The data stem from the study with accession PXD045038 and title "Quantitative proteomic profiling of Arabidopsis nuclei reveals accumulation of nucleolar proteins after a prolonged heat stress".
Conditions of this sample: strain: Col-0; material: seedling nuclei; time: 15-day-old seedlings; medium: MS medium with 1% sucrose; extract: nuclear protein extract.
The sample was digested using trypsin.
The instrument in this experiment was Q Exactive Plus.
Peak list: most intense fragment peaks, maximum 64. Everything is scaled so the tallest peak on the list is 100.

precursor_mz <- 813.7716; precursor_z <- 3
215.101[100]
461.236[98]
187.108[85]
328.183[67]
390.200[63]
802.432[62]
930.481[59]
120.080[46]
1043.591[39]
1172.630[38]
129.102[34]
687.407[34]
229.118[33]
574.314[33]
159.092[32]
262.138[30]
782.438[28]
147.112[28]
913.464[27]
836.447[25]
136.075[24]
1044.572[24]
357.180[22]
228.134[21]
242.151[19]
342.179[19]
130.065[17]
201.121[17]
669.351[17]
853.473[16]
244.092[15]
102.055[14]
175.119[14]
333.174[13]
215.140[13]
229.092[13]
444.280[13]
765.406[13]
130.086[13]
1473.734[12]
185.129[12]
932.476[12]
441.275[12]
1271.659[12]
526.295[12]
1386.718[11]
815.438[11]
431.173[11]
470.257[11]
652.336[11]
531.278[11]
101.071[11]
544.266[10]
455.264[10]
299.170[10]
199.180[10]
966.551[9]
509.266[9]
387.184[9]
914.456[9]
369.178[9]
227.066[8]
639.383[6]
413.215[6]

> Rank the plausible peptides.
DVILNNLALSDVELQDLIAGADK, secure

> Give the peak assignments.
101.071,Q immonium
102.055,E immonium
129.102,y(1)-H2O
130.086,y(1)-NH3
147.112,y(1)
185.129,internal LA
187.108,a(2)
201.121,internal LS
215.101,b(2)
228.134,internal LN
229.092,internal NN
229.118,internal VE
242.151,internal LQ
244.092,internal QD
262.138,y(2)
299.170,internal NLA
328.183,b(3)
333.174,y(3)
387.184,internal ALSD
390.200,y(4)
413.215,internal NNLA
431.173,internal SDVE
441.275,b(4)
461.236,y(5)
470.257,internal VELQ
574.314,y(6)
652.336,b(6)-NH3
669.351,b(6)
687.407,y(7)
765.406,b(7)-NH3
782.438,b(7)
802.432,y(8)
836.447,b(8)-NH3
853.473,b(8)
913.464,y(9)-NH3
930.481,y(9)
966.551,b(9)
1043.591,y(10)
1172.630,y(11)
1271.659,y(12)
1386.718,y(13)
1473.734,y(14)

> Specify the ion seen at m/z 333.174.
m/z 333.174 is identified as y(3), representing the last 3 residues (ADK), charge 1+.

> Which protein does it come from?
Thylakoid lumenal 19 kDa protein, chloroplastic (At3g63540, P82658), residues 138 to 160 (shared; other genes: 1).